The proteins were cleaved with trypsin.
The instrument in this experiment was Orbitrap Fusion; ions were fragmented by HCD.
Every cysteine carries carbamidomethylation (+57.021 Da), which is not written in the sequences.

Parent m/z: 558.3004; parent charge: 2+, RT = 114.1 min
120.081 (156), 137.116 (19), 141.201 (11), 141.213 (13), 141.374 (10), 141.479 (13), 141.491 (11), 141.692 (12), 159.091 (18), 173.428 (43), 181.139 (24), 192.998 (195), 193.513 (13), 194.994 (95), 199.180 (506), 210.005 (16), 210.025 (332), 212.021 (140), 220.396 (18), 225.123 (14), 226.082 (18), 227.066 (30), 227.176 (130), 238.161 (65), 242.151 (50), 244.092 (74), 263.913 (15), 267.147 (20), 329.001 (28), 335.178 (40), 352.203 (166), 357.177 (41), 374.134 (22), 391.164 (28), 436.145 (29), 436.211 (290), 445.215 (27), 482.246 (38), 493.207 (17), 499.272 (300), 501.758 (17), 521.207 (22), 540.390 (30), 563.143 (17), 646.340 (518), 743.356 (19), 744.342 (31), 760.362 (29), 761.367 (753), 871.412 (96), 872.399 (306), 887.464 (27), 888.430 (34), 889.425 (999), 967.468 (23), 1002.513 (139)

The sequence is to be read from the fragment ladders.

For the precursor at m/z 558.3004 in charge state 2+, the neutral mass is 1114.586 Da.

y ions, from the C-terminus, starting at water plus a proton (19.018):
y1 181.139: +162.121 = R(+6.02)
y2 238.161: +57.022 = G
y3 352.203: +114.042 = N
y4 499.272: +147.069 = F
y5 646.340: +147.068 = F
y6 761.367: +115.027 = D
y7 889.425: +128.058 = Q
y8 1002.513: +113.088 = L/I
From the last y ion up to MH+: 113.08 = L/I

Peptide matched to the spectrum: LLQDFFNGR(+6), computed mass 1114.587 Da. Caveat: nothing in these steps tells L from I.

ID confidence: secure
Peak assignments:
* 120.081 = Imm-F
* 181.139 = y1
* 199.180 = a2
* 227.176 = b2
* 238.161 = y2
* 242.151 = int. LQ
* 244.092 = int. QD
* 335.178 = y3-NH3
* 352.203 = y3
* 357.177 = int. LQD
* 391.164 = int. QDF
* 436.211 = y7-H2O²⁺
* 445.215 = y7²⁺
* 482.246 = y4-NH3
* 499.272 = y4
* 501.758 = y8²⁺
* 646.340 = y5
* 743.356 = y6-H2O
* 744.342 = y6-NH3
* 761.367 = y6
* 871.412 = y7-H2O
* 872.399 = y7-NH3
* 889.425 = y7
* 1002.513 = y8